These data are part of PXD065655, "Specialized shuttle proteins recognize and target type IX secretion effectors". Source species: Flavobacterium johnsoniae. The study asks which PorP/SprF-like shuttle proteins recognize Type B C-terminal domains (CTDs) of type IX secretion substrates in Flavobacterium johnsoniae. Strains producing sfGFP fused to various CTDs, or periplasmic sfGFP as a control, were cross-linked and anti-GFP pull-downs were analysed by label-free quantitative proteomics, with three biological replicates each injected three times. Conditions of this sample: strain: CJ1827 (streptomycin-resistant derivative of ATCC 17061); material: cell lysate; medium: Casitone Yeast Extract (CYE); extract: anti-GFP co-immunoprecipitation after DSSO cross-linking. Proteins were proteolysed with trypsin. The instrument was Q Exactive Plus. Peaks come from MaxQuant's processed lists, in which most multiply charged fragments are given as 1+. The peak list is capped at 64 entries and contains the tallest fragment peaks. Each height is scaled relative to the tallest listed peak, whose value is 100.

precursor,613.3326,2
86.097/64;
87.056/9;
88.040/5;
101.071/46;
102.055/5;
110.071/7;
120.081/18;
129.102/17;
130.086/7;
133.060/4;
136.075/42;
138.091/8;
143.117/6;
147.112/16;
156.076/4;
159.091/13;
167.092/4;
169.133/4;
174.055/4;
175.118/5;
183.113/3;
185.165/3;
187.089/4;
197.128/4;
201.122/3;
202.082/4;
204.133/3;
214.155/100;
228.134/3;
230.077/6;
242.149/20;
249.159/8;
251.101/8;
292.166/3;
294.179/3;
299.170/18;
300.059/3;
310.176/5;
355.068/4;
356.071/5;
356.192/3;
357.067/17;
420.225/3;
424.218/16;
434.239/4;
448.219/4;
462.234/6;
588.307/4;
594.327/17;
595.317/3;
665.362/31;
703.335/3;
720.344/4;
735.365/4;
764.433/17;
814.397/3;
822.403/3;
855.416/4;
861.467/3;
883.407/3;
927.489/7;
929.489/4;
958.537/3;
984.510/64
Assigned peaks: {"y1 +K": 147.112, "y2 +Y": 310.176, "y3 +N": 424.218, "y5 +GI": 594.327, "y6 +A": 665.362, "y7 +V": 764.433, "y8 +Y": 927.489, "y9 +G": 984.510, "b2 +(cam)-AL": 242.149, "b3 +G": 299.170, "b4 +Y": 462.234, "y1-H2O": 129.102, "y1-NH3": 130.086, "y2-H2O": 292.166, "a1": 101.071, "a2": 214.155, "a4": 434.239, "int. IN": 228.134, "int. AGIN": 356.192, "int. GINY": 448.219, "Imm-L/I": 86.097, "Imm-N": 87.056, "Imm-Y": 136.075}
Candidate: (cam)-ALGYVAGINYK - moderate